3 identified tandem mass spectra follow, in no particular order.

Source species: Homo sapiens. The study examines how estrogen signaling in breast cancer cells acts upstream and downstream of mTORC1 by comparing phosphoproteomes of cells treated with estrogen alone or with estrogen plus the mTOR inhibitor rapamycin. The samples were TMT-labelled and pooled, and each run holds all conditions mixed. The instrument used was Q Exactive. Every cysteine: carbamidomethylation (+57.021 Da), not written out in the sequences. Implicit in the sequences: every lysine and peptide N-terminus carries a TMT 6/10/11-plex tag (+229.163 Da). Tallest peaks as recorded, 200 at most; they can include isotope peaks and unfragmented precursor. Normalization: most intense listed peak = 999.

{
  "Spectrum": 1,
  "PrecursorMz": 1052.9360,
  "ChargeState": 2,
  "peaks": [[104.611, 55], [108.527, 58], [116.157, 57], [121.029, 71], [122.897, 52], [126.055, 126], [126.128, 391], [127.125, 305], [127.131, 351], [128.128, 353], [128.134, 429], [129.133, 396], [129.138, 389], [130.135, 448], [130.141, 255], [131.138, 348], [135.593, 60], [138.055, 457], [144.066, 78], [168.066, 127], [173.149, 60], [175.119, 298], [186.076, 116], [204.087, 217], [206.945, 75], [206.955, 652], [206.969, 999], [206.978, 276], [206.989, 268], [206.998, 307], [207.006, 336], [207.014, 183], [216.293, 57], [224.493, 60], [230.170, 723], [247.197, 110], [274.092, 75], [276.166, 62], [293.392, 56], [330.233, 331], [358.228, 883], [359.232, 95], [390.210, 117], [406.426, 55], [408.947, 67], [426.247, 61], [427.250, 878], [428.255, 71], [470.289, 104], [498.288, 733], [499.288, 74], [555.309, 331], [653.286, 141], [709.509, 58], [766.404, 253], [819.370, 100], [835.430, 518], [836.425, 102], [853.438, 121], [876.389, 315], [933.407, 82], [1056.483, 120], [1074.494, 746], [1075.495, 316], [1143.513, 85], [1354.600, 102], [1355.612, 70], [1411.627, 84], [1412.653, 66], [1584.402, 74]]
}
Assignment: QS[Phospho]AGPNS[Phospho]PTGGGGGGGSGGTR (0.95)
Modifications: phosphorylation on S2 and phosphorylation on S7
Chemical formula: C73[13C]4H128N27[15N]O37P2
Mass error: -0.0 ppm
Intensity explained: 64%
Bonds covered: 8 of 20
Neutral mass: 2103.857 Da
Interpreted peaks: 358.228 is b1 | 427.250 is b2-H3PO4 | 1074.494 is y14 | 498.288 is b3-H3PO4 | 230.170 is whole tag | 130.135 is tag reporter | 128.134 is tag reporter | 129.133 is tag reporter | 126.128 is tag reporter | 129.138 is tag reporter | 128.128 is tag reporter | 127.131 is tag reporter | 131.138 is tag reporter | 330.233 is a1 | 555.309 is b4-H3PO4 | 1075.495 is y14 iso1 | 876.389 is y12 | 127.125 is tag reporter | 175.119 is y1 | 130.141 is tag reporter | 766.404 is b6-H3PO4 | 653.286 is b4 | 1056.483 is y14-H2O | 390.210 is y4 | 1354.600 is y17-H3PO4 | 819.370 is y11 | 359.232 is b1 iso1 | 1143.513 is y15-H3PO4 | 1411.627 is y18-H3PO4 | 933.407 is b7-H3PO4 | 499.288 is b3-H3PO4 iso1 | 428.255 is b2-H3PO4 iso1 | 1355.612 is y17-H3PO4 iso1 | 1412.653 is y18-H3PO4 iso1 | 276.166 is y2

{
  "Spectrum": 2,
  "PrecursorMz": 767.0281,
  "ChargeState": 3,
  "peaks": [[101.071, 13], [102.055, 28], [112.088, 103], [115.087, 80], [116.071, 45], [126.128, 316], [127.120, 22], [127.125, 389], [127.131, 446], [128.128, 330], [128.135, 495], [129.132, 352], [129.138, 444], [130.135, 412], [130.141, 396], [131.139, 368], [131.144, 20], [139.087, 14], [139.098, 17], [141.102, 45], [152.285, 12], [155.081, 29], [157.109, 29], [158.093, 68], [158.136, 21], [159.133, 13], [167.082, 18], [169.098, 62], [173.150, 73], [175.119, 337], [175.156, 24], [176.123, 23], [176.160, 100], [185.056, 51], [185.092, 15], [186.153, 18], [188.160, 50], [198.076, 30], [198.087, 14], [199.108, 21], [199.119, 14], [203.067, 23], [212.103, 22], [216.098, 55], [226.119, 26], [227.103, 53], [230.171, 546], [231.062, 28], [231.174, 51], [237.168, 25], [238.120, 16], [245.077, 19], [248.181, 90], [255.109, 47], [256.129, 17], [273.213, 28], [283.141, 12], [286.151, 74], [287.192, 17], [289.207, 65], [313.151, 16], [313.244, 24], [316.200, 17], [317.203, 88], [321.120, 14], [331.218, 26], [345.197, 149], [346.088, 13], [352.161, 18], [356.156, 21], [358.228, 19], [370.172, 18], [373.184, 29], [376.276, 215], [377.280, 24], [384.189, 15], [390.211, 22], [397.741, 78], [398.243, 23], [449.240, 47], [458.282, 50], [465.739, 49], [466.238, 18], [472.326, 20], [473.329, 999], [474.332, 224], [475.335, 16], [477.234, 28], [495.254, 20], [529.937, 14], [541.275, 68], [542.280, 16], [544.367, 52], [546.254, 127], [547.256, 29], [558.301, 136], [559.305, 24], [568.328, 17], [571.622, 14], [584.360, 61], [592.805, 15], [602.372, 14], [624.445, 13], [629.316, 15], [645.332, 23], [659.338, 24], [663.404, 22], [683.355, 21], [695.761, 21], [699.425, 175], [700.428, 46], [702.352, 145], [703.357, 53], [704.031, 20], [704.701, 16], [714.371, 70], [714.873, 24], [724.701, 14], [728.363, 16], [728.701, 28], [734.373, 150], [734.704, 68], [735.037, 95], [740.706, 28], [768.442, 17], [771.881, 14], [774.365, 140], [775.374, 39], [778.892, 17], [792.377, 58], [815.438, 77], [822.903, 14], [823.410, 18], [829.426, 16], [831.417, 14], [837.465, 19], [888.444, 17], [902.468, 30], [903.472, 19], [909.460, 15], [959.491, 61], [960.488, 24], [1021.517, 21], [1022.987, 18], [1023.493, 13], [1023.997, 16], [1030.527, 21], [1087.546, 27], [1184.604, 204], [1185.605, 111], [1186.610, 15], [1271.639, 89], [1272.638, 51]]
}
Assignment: SCS[Phospho]IDRSPGAGSLGSPASQR (0.98)
Modifications: phosphorylation on S3
Chemical formula: C86[13C]4H153N29[15N]O36PS
Mass error: -0.1 ppm
Intensity explained: 66%
Bonds covered: 16 of 19
Neutral mass: 2298.062 Da
Interpreted peaks: 230.171 is whole tag | 128.135 is tag reporter | 127.131 is tag reporter | 129.138 is tag reporter | 130.135 is tag reporter | 130.141 is tag reporter | 127.125 is tag reporter | 131.139 is tag reporter | 129.132 is tag reporter | 175.119 is y1 | 128.128 is tag reporter | 126.128 is tag reporter | 1184.604 is y13 | 734.373 is precursor-H3PO4^3 | 702.352 is y7 | 774.365 is b5-H3PO4 | 558.301 is y5 | 546.254 is b3-H3PO4 | 1185.605 is y13 iso1 | 112.088 is imm(R-NH3) | 735.037 is precursor-H3PO4^3 iso2 | 1271.639 is y14 | 317.203 is b1 | 815.438 is y8 | 286.151 is y2-NH3 | 714.371 is y15^2 | 541.275 is y5-NH3 | 734.704 is precursor-H3PO4^3 iso1 | 158.093 is y1-NH3 | 289.207 is a1 | 959.491 is y10 | 216.098 is int(AGS) | 703.357 is y7 iso1 | 231.174 is whole tag iso1 | 1272.638 is y14 iso1 | 465.739 is b6-H3PO4^2 | 449.240 is a2 | 775.374 is b5-H3PO4 iso1 | 902.468 is y9 | 373.184 is y3-NH3 | 547.256 is b3-H3PO4 iso1 | 157.109 is y1-H2O | 477.234 is b2 | 1087.546 is y12 | 226.119 is int(PGA) | 659.338 is b4-H3PO4 | 559.305 is y5 iso1 | 714.873 is y15^2 iso1 | 960.488 is y10 iso1 | 176.123 is y1 iso1 | 645.332 is y6 | 390.211 is y3 | 127.120 is tag reporter | 1030.527 is y11 | 131.144 is tag reporter | 903.472 is y9 iso1 | 370.172 is int(PGAGS) | 466.238 is b6-H3PO4^2 iso1 | 778.892 is b14-H3PO4^2 | 256.129 is int(SPA) | 542.280 is y5-NH3 iso1 | 238.120 is int(SPA-H2O) | 313.151 is int(SPGA) | 592.805 is y13^2 | 1186.610 is y13 iso2 | 384.189 is int(PASQ) | 198.087 is int(AGS-H2O) | 771.881 is y16^2 | 101.071 is imm(Q) | 283.141 is int(PGAG)

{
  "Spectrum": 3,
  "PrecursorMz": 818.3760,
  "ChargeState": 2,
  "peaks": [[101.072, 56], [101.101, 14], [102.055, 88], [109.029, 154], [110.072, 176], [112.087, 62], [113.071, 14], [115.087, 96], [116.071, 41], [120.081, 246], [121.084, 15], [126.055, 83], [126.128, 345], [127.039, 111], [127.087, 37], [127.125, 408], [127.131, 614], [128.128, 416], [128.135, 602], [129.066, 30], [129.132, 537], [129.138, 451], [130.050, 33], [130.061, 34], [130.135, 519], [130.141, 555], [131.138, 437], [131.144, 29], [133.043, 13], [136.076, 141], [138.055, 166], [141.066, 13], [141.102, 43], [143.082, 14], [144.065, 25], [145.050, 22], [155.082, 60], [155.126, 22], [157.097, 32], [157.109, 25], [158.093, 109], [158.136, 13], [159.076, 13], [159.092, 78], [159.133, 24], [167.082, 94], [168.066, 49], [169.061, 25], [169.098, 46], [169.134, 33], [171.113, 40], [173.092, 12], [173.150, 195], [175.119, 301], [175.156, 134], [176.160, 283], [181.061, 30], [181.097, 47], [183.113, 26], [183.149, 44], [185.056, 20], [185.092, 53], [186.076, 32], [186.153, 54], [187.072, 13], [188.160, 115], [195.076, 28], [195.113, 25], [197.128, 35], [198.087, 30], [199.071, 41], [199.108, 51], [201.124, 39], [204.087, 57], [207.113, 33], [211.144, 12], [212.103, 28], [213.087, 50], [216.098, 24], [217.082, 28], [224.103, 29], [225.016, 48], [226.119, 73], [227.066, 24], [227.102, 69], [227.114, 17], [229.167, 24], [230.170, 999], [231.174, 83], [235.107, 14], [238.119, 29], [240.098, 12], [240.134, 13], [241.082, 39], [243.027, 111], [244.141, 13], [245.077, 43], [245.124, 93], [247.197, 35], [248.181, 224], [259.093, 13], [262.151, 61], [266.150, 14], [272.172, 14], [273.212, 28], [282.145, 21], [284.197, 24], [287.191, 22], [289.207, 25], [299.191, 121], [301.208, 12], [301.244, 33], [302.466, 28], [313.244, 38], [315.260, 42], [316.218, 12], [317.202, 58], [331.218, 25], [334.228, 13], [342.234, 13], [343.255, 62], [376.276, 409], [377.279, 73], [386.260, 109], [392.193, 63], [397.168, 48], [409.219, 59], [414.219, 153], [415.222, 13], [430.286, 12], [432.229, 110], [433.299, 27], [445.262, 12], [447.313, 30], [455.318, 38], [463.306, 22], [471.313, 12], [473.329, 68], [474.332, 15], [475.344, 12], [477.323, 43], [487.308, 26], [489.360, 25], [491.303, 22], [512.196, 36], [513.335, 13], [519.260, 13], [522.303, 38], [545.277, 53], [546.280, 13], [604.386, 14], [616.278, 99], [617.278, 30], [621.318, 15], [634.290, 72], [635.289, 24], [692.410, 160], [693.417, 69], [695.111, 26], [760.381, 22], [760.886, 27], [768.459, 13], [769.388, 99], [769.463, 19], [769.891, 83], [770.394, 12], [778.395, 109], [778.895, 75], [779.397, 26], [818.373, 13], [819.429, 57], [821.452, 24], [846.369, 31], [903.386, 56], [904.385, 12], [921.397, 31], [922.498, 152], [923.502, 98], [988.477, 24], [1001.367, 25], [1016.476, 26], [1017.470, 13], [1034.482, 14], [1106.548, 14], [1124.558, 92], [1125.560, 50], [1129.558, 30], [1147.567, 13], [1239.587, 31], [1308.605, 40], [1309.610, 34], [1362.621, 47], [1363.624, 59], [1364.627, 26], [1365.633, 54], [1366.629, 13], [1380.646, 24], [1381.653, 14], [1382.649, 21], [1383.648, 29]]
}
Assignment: S[Phospho]DSDTEGLLFSR (0.98)
Modifications: phosphorylation on S1
Chemical formula: C63[13C]4H108N16[15N]O28P
Mass error: -1.1 ppm
Intensity explained: 56%
Bonds covered: 10 of 11
Neutral mass: 1634.737 Da
Interpreted peaks: 230.170 is whole tag | 127.131 is tag reporter | 128.135 is tag reporter | 130.141 is tag reporter | 129.132 is tag reporter | 130.135 is tag reporter | 129.138 is tag reporter | 131.138 is tag reporter | 128.128 is tag reporter | 127.125 is tag reporter | 126.128 is tag reporter | 175.119 is y1 | 120.081 is imm(F) | 692.410 is y6 | 414.219 is b2-H3PO4 | 922.498 is y8 | 158.093 is y1-NH3 | 769.388 is precursor-H3PO4^2 | 616.278 is b4-H3PO4 | 923.502 is y8 iso1 | 245.124 is y2-NH3 | 1124.558 is y10 | 102.055 is imm(E) | 231.174 is whole tag iso1 | 769.891 is precursor-H3PO4^2 iso1 | 693.417 is y6 iso1 | 392.193 is y3-NH3 | 112.087 is imm(R-NH3) | 262.151 is y2 | 409.219 is y3 | 903.386 is b7-H3PO4 | 1125.560 is y10 iso1 | 397.168 is b1 | 522.303 is y4 | 512.196 is b2 | 1239.587 is y11 | 846.369 is b6-H3PO4 | 617.278 is b4-H3PO4 iso1 | 1129.558 is b9-H3PO4 | 131.144 is tag reporter | 1016.476 is b8-H3PO4 | 157.109 is y1-H2O | 1001.367 is b7 | 821.452 is y7 | 284.197 is int(GLL) | 121.084 is imm(F) iso1 | 1106.548 is y10-H2O | 818.373 is precursor^2 | 1017.470 is b8-H3PO4 iso1 | 415.222 is b2-H3PO4 iso1 | 244.141 is y2-H2O | 904.385 is b7-H3PO4 iso1 | 770.394 is precursor-H3PO4^2 iso2